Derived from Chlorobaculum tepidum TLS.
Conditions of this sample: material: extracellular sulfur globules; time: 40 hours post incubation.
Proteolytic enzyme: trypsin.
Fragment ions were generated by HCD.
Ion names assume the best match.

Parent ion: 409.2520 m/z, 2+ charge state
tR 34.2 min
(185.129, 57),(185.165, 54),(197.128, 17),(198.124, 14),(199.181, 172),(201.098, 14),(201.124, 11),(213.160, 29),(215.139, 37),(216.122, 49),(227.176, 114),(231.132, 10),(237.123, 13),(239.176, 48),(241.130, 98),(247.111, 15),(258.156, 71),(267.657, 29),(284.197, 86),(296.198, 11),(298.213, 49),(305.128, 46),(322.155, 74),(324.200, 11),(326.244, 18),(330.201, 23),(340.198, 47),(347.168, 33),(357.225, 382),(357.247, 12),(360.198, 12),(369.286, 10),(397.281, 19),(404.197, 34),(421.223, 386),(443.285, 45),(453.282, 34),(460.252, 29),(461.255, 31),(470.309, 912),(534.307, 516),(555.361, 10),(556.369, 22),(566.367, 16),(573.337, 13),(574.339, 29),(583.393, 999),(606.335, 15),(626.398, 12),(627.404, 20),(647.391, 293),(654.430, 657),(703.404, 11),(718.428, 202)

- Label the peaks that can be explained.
  258.156 (y2-CH4SO), 267.657 (y4²⁺), 284.197 (b3), 298.213 (int(AIL)), 305.128 (y2-NH3), 322.155 (y2), 324.200 (y5²⁺), 326.244 (int(ILV)), 357.225 (y3-CH4SO), 360.198 (int(LVM[Oxidation])), 369.286 (a4), 397.281 (b4), 404.197 (y3-NH3), 421.223 (y3), 470.309 (y4-CH4SO), 534.307 (y4), 583.393 (y5-CH4SO), 647.391 (y5), 654.430 (y6-CH4SO), 718.428 (y6)

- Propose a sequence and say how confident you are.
  #1 VAILVM[Oxidation]R - confident, 99%

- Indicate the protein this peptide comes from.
  magnesium chelatase (bchH-1, Q8KB39), residues 239 to 245.

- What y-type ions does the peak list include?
  y2, y3, y4, y5 and y6.